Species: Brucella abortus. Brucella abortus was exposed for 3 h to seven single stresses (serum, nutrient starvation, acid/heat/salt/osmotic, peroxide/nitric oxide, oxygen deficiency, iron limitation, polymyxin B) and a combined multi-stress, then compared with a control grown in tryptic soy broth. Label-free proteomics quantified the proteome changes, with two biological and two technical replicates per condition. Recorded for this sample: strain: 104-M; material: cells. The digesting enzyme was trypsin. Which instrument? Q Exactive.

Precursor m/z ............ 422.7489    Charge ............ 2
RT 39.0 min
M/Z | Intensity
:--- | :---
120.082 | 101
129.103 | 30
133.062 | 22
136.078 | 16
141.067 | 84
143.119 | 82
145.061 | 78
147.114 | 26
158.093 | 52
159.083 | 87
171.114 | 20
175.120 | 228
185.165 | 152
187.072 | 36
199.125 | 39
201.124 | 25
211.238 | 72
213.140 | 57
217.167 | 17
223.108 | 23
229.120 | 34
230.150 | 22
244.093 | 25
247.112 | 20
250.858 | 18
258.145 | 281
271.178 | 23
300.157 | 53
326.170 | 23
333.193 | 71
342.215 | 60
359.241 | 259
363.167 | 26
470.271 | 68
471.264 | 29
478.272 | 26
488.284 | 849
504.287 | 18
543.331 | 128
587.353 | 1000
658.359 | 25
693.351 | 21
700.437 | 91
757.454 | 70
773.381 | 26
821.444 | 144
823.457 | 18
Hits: {"SGLVEALR": "99%"}
Calculated mass: 843.4814 Da | Bonds covered: 6 of 7 | Protein match: PhoH-like protein (BruAb1_2128, Q57AB0) | Protein positions: 278-285 | Precursor neutral mass: 843.483 Da
Explained peaks: y1+ 175.120, y3+ 359.241, y4+ 488.284, y5+ 587.353, y6+ 700.437, y7+ 757.454, b2+ 145.061, b3+ 258.145, y1-NH3+ 158.093, y2-NH3+ 271.178, y3-NH3+ 342.215, y4-H2O+ 470.271, a3+ 230.150, int GL-CO 143.119, int GL 171.114, int VE-CO 201.124, int VE 229.120, int VEA 300.157